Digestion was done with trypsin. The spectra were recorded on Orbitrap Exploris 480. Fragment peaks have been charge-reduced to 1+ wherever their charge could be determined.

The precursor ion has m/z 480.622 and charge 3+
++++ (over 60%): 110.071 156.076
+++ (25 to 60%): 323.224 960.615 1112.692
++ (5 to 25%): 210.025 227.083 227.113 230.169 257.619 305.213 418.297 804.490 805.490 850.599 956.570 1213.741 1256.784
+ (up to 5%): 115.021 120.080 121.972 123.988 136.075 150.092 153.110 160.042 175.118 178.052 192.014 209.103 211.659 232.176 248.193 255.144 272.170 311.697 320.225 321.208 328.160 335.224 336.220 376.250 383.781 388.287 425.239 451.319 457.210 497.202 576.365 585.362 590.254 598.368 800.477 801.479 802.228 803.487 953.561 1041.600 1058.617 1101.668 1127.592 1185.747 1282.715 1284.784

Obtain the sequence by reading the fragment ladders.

The precursor at m/z 480.622, charge 3+, has a neutral mass of 1438.844 Da.

y series | from C-terminus | start H2O + H+ (19.018):
y1 156.076: +137.058 = H
y2 227.113: +71.037 = A
y3 328.160: +101.047 = T
y5 590.254: +262.094 = possibly D + F, or M + M
From the last y ion to the intact peptide (MH+): 849.60 = possibly K(+304.21) + L/I, after taking off the terminal +304.21

b ladder from the N-terminus, baseline proton = 1.007:
b1 418.297: +417.290 = L/I with the terminal +304.21
b2 850.599: +432.302 = K(+304.21)
b4 1112.692: +262.093 = possibly D + F, or M + M
b5 1213.741: +101.049 = T
b6 1284.784: +71.043 = A
MH+ minus water minus the last b ion: 137.06 = H

Sequence with mass gaps: (tmtpro)-LK(tmtpro)[262.093]TAH. Read L as L or I.

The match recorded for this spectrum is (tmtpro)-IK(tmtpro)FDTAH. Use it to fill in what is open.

Gap 262.093 -> FD (262.095)
The whole peptide comes to 1438.843 Da, against 1438.844 measured.

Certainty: probable, 95%
Assignments: 110.071 -> imm(H), 120.080 -> imm(F), 156.076 -> y1, 209.103 -> y2-H2O, 227.113 -> y2, 305.213 -> cleaved tag, 328.160 -> y3, 418.297 -> b1, 590.254 -> y5, 598.368 -> b5-H2O 2+, 850.599 -> b2, 1112.692 -> b4, 1185.747 -> a5, 1213.741 -> b5, 1256.784 -> a6, 1284.784 -> b6